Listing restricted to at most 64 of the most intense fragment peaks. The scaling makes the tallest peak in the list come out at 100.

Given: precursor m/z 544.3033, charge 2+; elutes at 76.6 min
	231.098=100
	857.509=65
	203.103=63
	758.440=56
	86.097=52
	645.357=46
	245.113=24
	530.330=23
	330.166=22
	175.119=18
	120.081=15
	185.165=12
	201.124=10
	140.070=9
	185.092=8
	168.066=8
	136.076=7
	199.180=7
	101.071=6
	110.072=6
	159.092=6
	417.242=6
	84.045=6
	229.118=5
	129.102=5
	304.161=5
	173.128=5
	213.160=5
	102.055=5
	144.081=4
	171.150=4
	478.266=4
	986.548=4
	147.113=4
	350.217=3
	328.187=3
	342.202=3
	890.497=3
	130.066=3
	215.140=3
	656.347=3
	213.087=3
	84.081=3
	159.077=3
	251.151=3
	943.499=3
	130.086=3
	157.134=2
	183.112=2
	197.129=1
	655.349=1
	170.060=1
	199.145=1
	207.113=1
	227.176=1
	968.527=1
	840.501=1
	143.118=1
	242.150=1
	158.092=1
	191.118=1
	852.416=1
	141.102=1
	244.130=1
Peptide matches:
* TEVIDLLER	almost certain, 99%
Chemical formula: C47H82N12O17
Mass error: -0.0 ppm
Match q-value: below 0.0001
Fragment assignments:
- y(1), 175.119
- y(2), 304.161
- y(3), 417.242
- y(4), 530.330
- y(5), 645.357
- y(6), 758.440
- y(7), 857.509
- y(8), 986.548
- b(2), 231.098
- b(3), 330.166
- y(1)-NH3, 158.092
- b(2)-H2O, 213.087
- a(2), 203.103
- int(VI-CO), 185.165
- int(LL-CO), 199.180
- int(EV-CO), 201.124
- int(VI), 213.160
- int(LL), 227.176
- int(EV), 229.118
- int(VID), 328.187
- int(EVI), 342.202
- Imm-E-H2O, 84.045
- Imm-L/I, 86.097
- Imm-E, 102.055

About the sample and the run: This one is from Methylocystis hydrogenophila. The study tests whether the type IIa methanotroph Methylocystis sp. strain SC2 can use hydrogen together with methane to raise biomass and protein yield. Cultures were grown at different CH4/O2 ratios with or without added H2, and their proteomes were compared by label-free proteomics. The proteins were cleaved with trypsin. The data come from Q Exactive.